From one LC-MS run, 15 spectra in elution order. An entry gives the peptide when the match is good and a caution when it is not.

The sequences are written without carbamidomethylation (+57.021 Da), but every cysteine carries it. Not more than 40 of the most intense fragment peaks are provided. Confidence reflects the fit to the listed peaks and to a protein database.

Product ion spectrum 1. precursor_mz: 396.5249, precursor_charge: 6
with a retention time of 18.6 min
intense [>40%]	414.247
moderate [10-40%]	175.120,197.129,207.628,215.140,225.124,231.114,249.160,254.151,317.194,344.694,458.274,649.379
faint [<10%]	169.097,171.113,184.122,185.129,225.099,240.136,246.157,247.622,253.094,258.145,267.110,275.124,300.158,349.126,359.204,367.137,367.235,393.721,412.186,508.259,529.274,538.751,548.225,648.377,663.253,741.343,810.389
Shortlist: {"ELGITAGSHSAHHHESGHDPAAR": 0.90}
Theoretical neutral mass: 2373.0959 Da; Share of listed intensity explained: 58%; Observed mass: 2373.106 Da; Order not fixed by the main ion series: E1-G3, I4-H13, H14-E15, S16-H18
Peak assignments: y1 = 175.120, y2 = 246.157, y3 = 317.194, y4 = 414.247, y4^2 = 207.628, y5 = 529.274, y8 = 810.389, y10^2 = 538.751, b3 = 300.158, b2-H2O = 225.124, a2 = 215.140, int PA = 169.097, int LG = 171.113, int SH = 225.099, int PAA = 240.136, int HD = 253.094, int HE = 267.110, int HH = 275.124, int HHH = 412.186

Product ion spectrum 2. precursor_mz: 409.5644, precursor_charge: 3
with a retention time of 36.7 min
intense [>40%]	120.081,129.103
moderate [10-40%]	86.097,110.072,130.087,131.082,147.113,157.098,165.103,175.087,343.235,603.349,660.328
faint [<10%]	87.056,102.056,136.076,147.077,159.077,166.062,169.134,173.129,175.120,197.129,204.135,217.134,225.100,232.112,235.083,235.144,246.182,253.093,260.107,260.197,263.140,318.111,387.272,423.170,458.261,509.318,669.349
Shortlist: {"SSEHSLAAAIIK": 0.60}
Observed mass: 1225.671 Da
Peak assignments: y1 = 147.113, y2 = 260.197, y1-H2O = 129.103, y1-NH3 = 130.087, b4-H2O = 423.170, a2 = 147.077, imm(L/I) = 86.097, imm(E) = 102.056, imm(H) = 110.072

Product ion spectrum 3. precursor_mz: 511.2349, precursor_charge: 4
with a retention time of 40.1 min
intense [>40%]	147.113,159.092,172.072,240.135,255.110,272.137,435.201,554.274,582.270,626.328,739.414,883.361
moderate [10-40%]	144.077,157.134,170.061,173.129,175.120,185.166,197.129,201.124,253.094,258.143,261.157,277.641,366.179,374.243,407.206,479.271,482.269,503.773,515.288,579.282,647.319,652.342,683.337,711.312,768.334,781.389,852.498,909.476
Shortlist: {"DRYFEGDWKEHGM[+15.9949]VEK": 0.99}
Theoretical neutral mass: 2040.9000 Da; Share of listed intensity explained: 50%; Taxon: Kuenenia stuttgartiensis; Observed mass: 2040.910 Da; Order not fixed by the main ion series: D1-R2, W8-H11, G12-E15
Peak assignments: y1 = 147.113, y5 = 579.282, b2 = 272.137, b3 = 435.201, b4 = 582.270, b5 = 711.312, b6 = 768.334, b7 = 883.361, y2-H2O = 258.143, y5-CH4SO = 515.288, y6-CH4SO = 652.342, y7-CH4SO = 781.389, y8-CH4SO = 909.476, b2-NH3 = 255.110, a3 = 407.206, a4 = 554.274, imm(W) = 159.092

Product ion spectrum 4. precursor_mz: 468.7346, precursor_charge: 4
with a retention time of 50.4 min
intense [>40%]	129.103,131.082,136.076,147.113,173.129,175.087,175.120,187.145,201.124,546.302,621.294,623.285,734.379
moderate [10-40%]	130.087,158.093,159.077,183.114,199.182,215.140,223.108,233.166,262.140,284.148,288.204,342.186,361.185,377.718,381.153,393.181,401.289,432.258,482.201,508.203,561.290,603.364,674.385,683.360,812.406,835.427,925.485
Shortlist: {"TGDHAITSYLEHNAVSR selected as M+1": 0.90}
Theoretical neutral mass: 1869.8969 Da; Share of listed intensity explained: 34%; Observed mass: 1870.909 Da (M+1 peak); Order not fixed by the main ion series: T1-G2, D3-A5, I6-Y9, A14-S16
Peak assignments: y1 = 175.120, y4 = 432.258, y5 = 546.302, y6 = 683.360, y6^2 = 342.186, y7 = 812.406, y8 = 925.485, b2 = 159.077, b5 = 482.201, y1-NH3 = 158.093, a2 = 131.082, int EHN = 381.153, imm(Y) = 136.076
Likely also present: VTILDMDK (2+), giving y1 = 147.113, b2 = 201.124, y2 = 262.140, y3 = 393.181, y5 = 621.294, y6 = 734.379, y7 = 835.427

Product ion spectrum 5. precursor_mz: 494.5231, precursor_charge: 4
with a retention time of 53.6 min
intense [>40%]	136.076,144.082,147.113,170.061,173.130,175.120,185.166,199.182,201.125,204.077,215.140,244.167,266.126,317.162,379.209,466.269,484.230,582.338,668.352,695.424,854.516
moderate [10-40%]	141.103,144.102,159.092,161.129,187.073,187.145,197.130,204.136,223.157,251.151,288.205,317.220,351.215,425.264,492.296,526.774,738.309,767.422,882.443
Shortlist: {"TKDLHEDQLSILGAHIGK": 0.90}
Theoretical neutral mass: 1974.0534 Da; Share of listed intensity explained: 18%; Taxon: Kuenenia stuttgartiensis; Observed mass: 1974.063 Da; Order not fixed by the main ion series: T1-Q8, L9-I11, G13-H15
Peak assignments: y1 = 147.113, y2 = 204.136, y3 = 317.220, y6 = 582.338, y7 = 695.424, b8^2 = 484.230

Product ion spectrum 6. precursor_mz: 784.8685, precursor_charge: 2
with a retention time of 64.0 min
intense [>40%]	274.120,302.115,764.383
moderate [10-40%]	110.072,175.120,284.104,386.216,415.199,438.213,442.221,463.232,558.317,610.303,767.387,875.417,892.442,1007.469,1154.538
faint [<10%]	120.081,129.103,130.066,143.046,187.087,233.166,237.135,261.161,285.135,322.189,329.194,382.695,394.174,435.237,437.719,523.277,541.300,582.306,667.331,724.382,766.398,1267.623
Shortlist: {"DWLFDQPGSHGPGR": 0.99}
Theoretical neutral mass: 1567.7168 Da; Share of listed intensity explained: 73%; Observed mass: 1567.722 Da; Order not fixed by the main ion series: D1-W2, P12-G13
Peak assignments: y1 = 175.120, y3 = 329.194, y4 = 386.216, y5 = 523.277, y6 = 610.303, y7 = 667.331, y8 = 764.383, y8^2 = 382.695, y9 = 892.442, y10 = 1007.469, y11 = 1154.538, y12 = 1267.623, b2 = 302.115, b3 = 415.199, y9-NH3 = 875.417, y9-H2O^2 = 437.719, y9-NH3^2 = 438.213, b2-H2O = 284.104, a2 = 274.120, int LF-CO = 233.166, int LF = 261.161, imm(H) = 110.072, imm(F) = 120.081

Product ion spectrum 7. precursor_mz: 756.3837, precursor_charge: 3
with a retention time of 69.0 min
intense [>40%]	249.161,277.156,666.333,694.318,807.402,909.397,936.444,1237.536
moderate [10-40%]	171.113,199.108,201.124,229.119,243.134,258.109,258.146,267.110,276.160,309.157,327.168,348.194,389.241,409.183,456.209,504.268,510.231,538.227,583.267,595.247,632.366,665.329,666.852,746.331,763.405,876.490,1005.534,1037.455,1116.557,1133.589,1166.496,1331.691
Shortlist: {"AAEHEGVIEPTQELMKDIEK": 0.99}
Theoretical neutral mass: 2266.1151 Da; Share of listed intensity explained: 63%; Observed mass: 2266.129 Da; Order not fixed by the main ion series: A1-H4, P10-T11, E19-K20
Peak assignments: y2 = 276.160, y3 = 389.241, y4 = 504.268, y5 = 632.366, y6 = 763.405, y7 = 876.490, y8 = 1005.534, y9 = 1133.589, y11 = 1331.691, b4 = 409.183, b5 = 538.227, b6 = 595.247, b7 = 694.318, b8 = 807.402, b9 = 936.444, y2-H2O = 258.146, y9-NH3 = 1116.557, a5 = 510.231, int PT-CO = 171.113, int PT = 199.108, int DI-CO = 201.124, int DI = 229.119, int IE = 243.134, int QE = 258.109, int EH = 267.110, int PTQ-H2O = 309.157, int PTQ = 327.168, int EPTQ = 456.209

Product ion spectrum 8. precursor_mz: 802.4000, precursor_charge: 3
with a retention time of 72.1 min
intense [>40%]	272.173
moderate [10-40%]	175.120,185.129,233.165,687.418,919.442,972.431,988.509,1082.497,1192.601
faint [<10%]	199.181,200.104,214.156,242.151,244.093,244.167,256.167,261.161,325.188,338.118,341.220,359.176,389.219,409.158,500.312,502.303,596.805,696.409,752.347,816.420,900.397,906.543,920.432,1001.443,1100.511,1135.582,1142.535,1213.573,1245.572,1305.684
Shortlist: {"KFTMYNDTVIGFGEDGKEVVR": 0.90}
Theoretical neutral mass: 2404.1733 Da; Share of listed intensity explained: 32%; Taxon: Kuenenia stuttgartiensis; Observed mass: 2404.178 Da; Order not fixed by the main ion series: K1-D7, G13-D15, G16-K17, E18-V20
Peak assignments: y1 = 175.120, y4 = 502.303, y6 = 687.418, y9 = 988.509, y10 = 1135.582, y11 = 1192.601, y11^2 = 596.805, y12 = 1305.684, b7 = 900.397, b8 = 1001.443, b9 = 1100.511, b9-H2O = 1082.497, int MYN = 409.158

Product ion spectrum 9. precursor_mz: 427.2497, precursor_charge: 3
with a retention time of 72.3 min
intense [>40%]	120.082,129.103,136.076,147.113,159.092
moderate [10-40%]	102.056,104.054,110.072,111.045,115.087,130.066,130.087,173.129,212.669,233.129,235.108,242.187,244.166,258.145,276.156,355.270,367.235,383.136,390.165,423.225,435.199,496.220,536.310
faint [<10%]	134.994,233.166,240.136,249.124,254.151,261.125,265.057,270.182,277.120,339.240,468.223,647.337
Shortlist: {"LKIPYEIFEK": 0.99}
Theoretical neutral mass: 1278.7224 Da; Share of listed intensity explained: 64%; Taxon: Kuenenia stuttgartiensis; Observed mass: 1278.727 Da; Order not fixed by the main ion series: L1-K2, P4-E6
Peak assignments: y1 = 147.113, y2 = 276.156, y3 = 423.225, y4 = 536.310, b2 = 242.187, b3 = 355.270, y1-H2O = 129.103, y1-NH3 = 130.087, y2-H2O = 258.145, y5-H2O = 647.337, int PY-CO = 233.129, int FE-CO = 249.124, int PY = 261.125, int FE = 277.120, int KIP = 339.240, int PYE = 390.165, imm(E) = 102.056, imm(F) = 120.082, imm(Y) = 136.076

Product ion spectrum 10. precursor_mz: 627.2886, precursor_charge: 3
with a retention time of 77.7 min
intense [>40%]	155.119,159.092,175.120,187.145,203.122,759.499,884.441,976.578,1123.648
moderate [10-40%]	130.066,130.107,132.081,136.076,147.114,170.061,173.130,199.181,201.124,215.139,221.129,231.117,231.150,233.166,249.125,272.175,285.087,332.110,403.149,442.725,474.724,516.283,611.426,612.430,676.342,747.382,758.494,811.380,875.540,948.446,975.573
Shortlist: {"VMWDTDAIHAEAFAM[+15.9949]R": 0.90}
Theoretical neutral mass: 1878.8393 Da; Share of listed intensity explained: 37%; Observed mass: 1878.844 Da; Order not fixed by the main ion series: V1-M2, W3-I8, A10-M15
Peak assignments: y1 = 175.120, y7 = 811.380, y8 = 948.446, y8^2 = 474.724, b2 = 231.117, y6-CH4SO = 676.342, y7-CH4SO = 747.382, y8-CH4SO = 884.441, y8-CH4SO^2 = 442.725, a2 = 203.122, int DTD = 332.110, int DTDA = 403.149, imm(W) = 159.092

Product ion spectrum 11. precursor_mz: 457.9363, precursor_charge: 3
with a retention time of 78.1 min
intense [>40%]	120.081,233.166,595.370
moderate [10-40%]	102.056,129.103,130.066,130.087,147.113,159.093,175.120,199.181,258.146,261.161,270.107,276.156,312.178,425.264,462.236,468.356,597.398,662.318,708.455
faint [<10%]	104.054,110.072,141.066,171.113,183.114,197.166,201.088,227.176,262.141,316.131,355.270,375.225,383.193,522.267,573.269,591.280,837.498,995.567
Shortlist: {"KLLLELAEWEK": 0.99}
Theoretical neutral mass: 1370.7810 Da; Share of listed intensity explained: 35%; Taxon: Kuenenia stuttgartiensis; Observed mass: 1370.787 Da; Order not fixed by the main ion series: K1-L3
Peak assignments: y1 = 147.113, y2 = 276.156, y3 = 462.236, y4 = 591.280, y5 = 662.318, b3 = 355.270, b4 = 468.356, b5 = 597.398, y1-H2O = 129.103, y1-NH3 = 130.087, y2-H2O = 258.146, y4-H2O = 573.269, imm(E) = 102.056, imm(W) = 159.093

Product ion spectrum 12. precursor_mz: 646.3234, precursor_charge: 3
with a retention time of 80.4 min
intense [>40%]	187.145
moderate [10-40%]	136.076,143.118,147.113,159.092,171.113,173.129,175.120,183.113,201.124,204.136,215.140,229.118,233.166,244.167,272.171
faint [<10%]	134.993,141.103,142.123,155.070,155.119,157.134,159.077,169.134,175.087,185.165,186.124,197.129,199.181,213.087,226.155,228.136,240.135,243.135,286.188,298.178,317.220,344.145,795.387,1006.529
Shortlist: {"EVEQIATVASNYDAEIGK": 0.90}
Theoretical neutral mass: 1935.9426 Da; Share of listed intensity explained: 24%; Observed mass: 1935.948 Da; Order not fixed by the main ion series: E1-V2, E3-N11, Y12-E15
Peak assignments: y1 = 147.113, y2 = 204.136, y3 = 317.220, y7 = 795.387, b2 = 229.118, y2-H2O = 186.124, a2 = 201.124, imm(Y) = 136.076

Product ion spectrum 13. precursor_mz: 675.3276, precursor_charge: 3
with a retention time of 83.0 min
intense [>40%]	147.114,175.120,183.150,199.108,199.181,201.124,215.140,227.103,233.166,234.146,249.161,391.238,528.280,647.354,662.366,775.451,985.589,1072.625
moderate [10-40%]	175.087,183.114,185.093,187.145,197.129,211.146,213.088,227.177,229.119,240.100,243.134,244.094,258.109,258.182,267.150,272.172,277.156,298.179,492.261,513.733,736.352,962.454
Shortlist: {"IIEQINEGTPEM[+15.9949]MMPFK": 0.40, "IIEQINEGTPEMM[+15.9949]MPFK": 0.35, "IIEQINEGTPEMMM[+15.9949]PFK": 0.15}
Positional isomers that this scan does not fully resolve.
Observed mass: 2022.961 Da
Peak assignments (first sequence): y1 = 147.114, y3 = 391.238, y8^2 = 513.733, b2 = 227.177, y2-NH3 = 277.156, y6-CH4SO = 736.352, y8-CH4SO = 962.454, a2 = 199.181

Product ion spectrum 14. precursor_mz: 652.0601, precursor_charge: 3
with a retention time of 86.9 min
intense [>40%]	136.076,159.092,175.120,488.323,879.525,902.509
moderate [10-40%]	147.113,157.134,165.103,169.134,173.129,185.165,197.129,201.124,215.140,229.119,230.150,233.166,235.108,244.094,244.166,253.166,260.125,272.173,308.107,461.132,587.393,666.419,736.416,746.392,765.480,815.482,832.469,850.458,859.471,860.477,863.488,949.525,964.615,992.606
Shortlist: {"LRPWLVNLVESASITKK": 0.90}
Theoretical neutral mass: 1953.1411 Da; Share of listed intensity explained: 30%; Taxon: Kuenenia stuttgartiensis; Observed mass: 1953.158 Da; Order not fixed by the main ion series: L1-L5, E10-K16
Peak assignments: y1 = 147.113, y8 = 863.488, b5 = 666.419, b6 = 765.480, b7 = 879.525, b8 = 992.606, b2-NH3 = 253.166, b3-H2O^2 = 175.120, a8 = 964.615, imm(W) = 159.092

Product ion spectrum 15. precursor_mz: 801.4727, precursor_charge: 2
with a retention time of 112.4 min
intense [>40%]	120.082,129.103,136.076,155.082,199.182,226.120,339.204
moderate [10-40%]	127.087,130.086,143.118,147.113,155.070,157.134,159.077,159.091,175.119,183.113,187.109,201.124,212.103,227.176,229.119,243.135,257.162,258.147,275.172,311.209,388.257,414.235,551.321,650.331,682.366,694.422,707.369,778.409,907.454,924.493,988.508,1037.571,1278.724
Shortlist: {"LLPGALIELMYIQK": 0.99}
Theoretical neutral mass: 1600.9262 Da; Share of listed intensity explained: 59%; Observed mass: 1600.931 Da; Order not fixed by the main ion series: G4-L6, E8-L9
Peak assignments: y1 = 147.113, y2 = 275.172, y3 = 388.257, y4 = 551.321, y5 = 682.366, y7 = 924.493, y8 = 1037.571, y11 = 1278.724, b2 = 227.176, y1-H2O = 129.103, y1-NH3 = 130.086, y2-H2O = 257.162, y2-NH3 = 258.147, y6-NH3 = 778.409, y7-NH3 = 907.454, a2 = 199.182, int PGA = 226.120, int LPGA = 339.204, imm(Y) = 136.076

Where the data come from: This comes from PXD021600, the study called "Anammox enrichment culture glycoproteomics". Species listed for the study: Candidatus Kuenenia stuttgartensis and Candidatus Brocadia sapporoensis. Conditions of this sample: material: enrichment culture biomass. The protease here was trypsin. Instrument: Q Exactive; fragmentation: HCD.